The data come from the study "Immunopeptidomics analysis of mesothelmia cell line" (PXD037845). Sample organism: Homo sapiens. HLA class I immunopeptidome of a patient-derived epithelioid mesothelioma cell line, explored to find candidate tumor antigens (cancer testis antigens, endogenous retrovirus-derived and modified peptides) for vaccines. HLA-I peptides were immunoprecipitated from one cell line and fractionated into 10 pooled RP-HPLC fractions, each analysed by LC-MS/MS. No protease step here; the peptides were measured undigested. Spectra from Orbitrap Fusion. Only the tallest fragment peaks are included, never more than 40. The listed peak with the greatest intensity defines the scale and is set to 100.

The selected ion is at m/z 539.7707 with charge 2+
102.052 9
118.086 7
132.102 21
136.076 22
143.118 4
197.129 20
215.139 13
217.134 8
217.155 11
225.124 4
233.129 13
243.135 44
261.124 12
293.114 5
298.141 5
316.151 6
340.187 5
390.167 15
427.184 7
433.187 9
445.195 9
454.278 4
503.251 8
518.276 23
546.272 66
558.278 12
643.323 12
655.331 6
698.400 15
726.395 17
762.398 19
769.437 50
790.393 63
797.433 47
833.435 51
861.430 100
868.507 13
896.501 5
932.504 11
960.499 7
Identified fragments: {"y1": 132.102, "b2": 243.135, "b5": 558.278, "b6": 655.331, "y4-H2O": 503.251, "b2-H2O": 225.124, "a2": 215.139, "imm. Y": 136.076}
Proposed sequence: IEIDSPYEI
How sure: 99%
Modifications: none
Formula: C49H75N9O18
Calculated monoisotopic mass: 1077.5230 Da
Intensity explained: 17%
Backbone bonds with an ion: 4 of 8
Observed mass: 1077.527 Da
Stretches of unproven order: I1-E2, I3-S5, Y7-E8
Apparently also in the isolation window: REM(+15.99)IPFAVV [z=2] - y1 118.086, y2 217.155, b3 433.187, b4 546.272, b5 643.323, b6 790.393, b7 861.430, b8 960.499